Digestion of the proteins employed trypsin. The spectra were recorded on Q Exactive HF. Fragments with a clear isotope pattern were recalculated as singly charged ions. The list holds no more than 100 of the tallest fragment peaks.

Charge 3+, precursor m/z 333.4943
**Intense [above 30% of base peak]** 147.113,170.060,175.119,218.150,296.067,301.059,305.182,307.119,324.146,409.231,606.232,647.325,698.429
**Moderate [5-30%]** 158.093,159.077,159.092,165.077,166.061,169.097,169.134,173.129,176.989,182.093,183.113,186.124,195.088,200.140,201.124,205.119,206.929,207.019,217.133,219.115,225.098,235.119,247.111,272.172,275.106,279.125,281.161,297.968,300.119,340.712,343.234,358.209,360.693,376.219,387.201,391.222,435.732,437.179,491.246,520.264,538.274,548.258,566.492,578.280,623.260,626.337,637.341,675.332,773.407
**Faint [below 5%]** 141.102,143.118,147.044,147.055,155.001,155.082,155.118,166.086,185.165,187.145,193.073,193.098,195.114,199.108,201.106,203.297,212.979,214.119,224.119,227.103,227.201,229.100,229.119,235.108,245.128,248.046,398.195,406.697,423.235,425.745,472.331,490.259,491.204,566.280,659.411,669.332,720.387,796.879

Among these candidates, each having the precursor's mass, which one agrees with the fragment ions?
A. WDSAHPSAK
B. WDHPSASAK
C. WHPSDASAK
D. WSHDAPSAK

The answer is WHPSDASAK, option C.

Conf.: 0.99
Interpreted peaks:
mz,ion
147.11,y1
305.18,y3
324.15,b2
218.15,y2
675.33,y7
159.09,Imm-W
376.22,y4
201.12,y2-NH3
300.12,int PSD
358.21,y4-H2O
437.18,int HPSD
623.26,b5
578.28,y6
491.25,y5
200.14,y2-H2O
406.70,y8²⁺